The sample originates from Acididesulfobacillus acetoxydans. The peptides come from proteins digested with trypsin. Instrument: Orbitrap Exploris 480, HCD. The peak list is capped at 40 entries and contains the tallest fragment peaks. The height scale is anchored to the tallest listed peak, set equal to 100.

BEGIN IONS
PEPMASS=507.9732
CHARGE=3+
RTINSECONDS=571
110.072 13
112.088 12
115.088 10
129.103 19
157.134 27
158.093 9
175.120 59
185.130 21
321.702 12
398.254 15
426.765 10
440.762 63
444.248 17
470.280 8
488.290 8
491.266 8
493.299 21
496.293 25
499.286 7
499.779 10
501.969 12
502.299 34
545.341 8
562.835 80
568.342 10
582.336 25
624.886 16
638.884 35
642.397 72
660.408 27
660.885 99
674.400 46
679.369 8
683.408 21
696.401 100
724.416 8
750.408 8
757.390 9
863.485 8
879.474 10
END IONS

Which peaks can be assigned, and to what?
696.401	y14-NH3 2+
660.885	y13-NH3 2+
562.835	y11 2+
642.397	y6
440.762	b9 2+
175.120	y1
674.400	b14 2+
638.884	b13 2+
502.299	p-NH3 3+
157.134	a2
582.336	b12 2+
185.130	b2
398.254	b4
112.088	imm(R-NH3)
501.969	p-H2O 3+
321.702	y6 2+
158.093	y1-NH3
470.280	y14 3+
863.485	b9-NH3
545.341	y5
724.416	b8

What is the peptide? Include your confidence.
  LAGRPTGARPSVLAR | 0.99